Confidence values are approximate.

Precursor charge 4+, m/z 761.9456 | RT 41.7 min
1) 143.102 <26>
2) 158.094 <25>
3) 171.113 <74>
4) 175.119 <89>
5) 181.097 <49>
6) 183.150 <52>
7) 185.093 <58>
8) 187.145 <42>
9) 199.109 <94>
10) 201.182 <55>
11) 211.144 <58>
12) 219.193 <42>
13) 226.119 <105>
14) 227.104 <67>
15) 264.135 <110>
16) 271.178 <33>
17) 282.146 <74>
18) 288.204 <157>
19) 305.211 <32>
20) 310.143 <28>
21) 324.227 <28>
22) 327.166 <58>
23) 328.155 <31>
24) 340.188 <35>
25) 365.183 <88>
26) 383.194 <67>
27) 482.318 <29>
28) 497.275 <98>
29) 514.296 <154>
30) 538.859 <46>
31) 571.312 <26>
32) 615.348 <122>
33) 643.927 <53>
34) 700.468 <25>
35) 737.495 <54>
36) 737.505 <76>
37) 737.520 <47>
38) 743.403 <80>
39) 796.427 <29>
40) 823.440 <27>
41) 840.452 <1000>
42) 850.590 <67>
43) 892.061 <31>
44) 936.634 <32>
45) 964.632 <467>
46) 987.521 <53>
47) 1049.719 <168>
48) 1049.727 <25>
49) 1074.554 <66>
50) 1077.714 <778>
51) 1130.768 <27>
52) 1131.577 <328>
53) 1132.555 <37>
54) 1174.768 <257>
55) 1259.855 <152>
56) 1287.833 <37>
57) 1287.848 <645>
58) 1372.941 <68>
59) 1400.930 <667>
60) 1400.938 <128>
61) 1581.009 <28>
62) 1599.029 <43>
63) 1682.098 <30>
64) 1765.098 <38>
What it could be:
- [iTRAQ8plex]-K[iTRAQ8plex]LNLPILPTTTIGSFPQTPELR (confidence 0.99)
Modifications: an iTRAQ 8-plex tag on the N-terminus and an iTRAQ 8-plex tag on K1; Elemental formula: C126[13C]14H234N34[15N]2O38; Calculated mass: 3043.7895 Da; Bond coverage: 17 of 21
Matched peaks:
- 158.094: y1-NH3
- 171.113: int IG
- 175.119: y1
- 181.097: int PT-H2O
- 183.150: int LP-CO
- 199.109: int PT
- 211.144: int LP
- 226.119: int PQ
- 271.178: y2-NH3
- 288.204: y2
- 305.211: intact tag
- 324.227: int LPI
- 327.166: int PQT
- 340.188: int PEL
- 497.275: y4-NH3
- 514.296: y4
- 615.348: y5
- 737.520: b1
- 743.403: y6
- 823.440: y7-NH3
- 840.452: y7
- 850.590: b2
- 892.061: b11-H2O^2
- 936.634: a3
- 964.632: b3
- 987.521: y8
- 1049.727: a4
- 1074.554: y9
- 1077.714: b4
- 1131.577: y10
- 1174.768: b5
- 1259.855: a6
- 1287.848: b6
- 1372.941: a7
- 1400.938: b7
- 1581.009: b9-H2O
- 1599.029: b9
- 1682.098: b10-H2O

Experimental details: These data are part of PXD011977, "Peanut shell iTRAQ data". Organism of origin: Arachis hypogaea. The sample: run type: fraction series; material: shell; extract: high-pH reversed-phase peptide fraction; itraq channels: mixed treatment conditions. Digest: trypsin. Run on TripleTOF 5600.